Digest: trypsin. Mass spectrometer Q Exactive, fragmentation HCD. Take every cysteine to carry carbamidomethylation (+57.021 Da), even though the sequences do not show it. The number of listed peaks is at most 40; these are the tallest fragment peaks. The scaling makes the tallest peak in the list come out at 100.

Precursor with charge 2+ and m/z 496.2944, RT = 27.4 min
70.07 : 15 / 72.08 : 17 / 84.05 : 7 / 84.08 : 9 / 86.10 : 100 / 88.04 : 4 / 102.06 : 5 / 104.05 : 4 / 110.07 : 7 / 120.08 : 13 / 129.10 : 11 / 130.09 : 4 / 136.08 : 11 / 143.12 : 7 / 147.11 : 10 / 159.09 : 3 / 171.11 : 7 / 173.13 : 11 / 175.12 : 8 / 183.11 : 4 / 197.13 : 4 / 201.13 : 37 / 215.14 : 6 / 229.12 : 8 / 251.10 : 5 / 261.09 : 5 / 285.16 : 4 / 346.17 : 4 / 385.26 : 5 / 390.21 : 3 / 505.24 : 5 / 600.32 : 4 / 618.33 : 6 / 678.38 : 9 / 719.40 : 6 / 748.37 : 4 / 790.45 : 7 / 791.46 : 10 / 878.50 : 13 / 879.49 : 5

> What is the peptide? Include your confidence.
ISITTESLK, probability 99%

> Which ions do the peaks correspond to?
84.05 → imm. E-H2O
84.08 → imm. K-NH3
86.10 → imm. L/I
102.06 → imm. E
129.10 → y(1)-H2O
130.09 → y(1)-NH3
147.11 → y(1)
173.13 → a(2)
183.11 → b(2)-H2O
197.13 → int IT-H2O
201.13 → b(2)
215.14 → int IT
678.38 → y(6)
791.46 → y(7)
878.50 → y(8)